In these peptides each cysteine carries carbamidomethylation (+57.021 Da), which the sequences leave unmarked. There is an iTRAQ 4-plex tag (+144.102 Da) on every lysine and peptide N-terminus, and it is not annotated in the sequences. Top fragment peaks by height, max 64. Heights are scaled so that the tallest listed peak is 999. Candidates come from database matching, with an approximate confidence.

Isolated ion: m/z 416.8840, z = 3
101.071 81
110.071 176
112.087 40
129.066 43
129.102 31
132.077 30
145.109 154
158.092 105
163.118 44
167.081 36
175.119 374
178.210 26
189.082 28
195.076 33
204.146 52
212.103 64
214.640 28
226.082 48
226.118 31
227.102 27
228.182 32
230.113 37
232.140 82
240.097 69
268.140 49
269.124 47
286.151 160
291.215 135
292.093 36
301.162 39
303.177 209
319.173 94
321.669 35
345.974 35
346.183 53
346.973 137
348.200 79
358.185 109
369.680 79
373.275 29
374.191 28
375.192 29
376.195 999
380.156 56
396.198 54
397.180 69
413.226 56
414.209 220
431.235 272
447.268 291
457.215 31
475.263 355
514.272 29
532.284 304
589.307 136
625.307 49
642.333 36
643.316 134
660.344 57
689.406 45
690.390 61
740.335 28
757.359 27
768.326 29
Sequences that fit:
- SSGVNQTQQR [99%]
Elemental formula: C46[13C]3H85N18[15N]O19
Backbone bonds with an ion: 9 of 9
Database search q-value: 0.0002
Source protein: EF-hand calcium-binding domain-containing protein 5 (Efcab5, A0JP43)
Protein's organism: Mus musculus
Neutral mass: 1247.630 Da
Order not fixed by the main ion series: none
Assignments: immonium Q (101.071) | immonium R-17 (112.087) | intact tag (145.109) | y1-17 (158.092) | y1 (175.119) | a1 (204.146) | internal-QT-18 (212.103) | internal-QT (230.113) | b1 (232.140) | y2-17 (286.151) | b2-18 (301.162) | y2 (303.177) | b2 (319.173) | y5-18^2+ (321.669) | a3 (348.200) | b3-18 (358.185) | b3 (376.195) | y3-18 (413.226) | y3-17 (414.209) | y3 (431.235) | a4 (447.268) | b4 (475.263) | y4-18 (514.272) | y4 (532.284) | b5 (589.307) | y5-18 (642.333) | y5-17 (643.316) | y5 (660.344) | y6-17 (757.359)

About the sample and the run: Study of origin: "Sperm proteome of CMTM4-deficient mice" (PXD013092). Species: Mus musculus. Sample conditions: material: sperm; itraq mix: Cmtm4 knockout and wild type. Digest: trypsin. The data come from Q Exactive.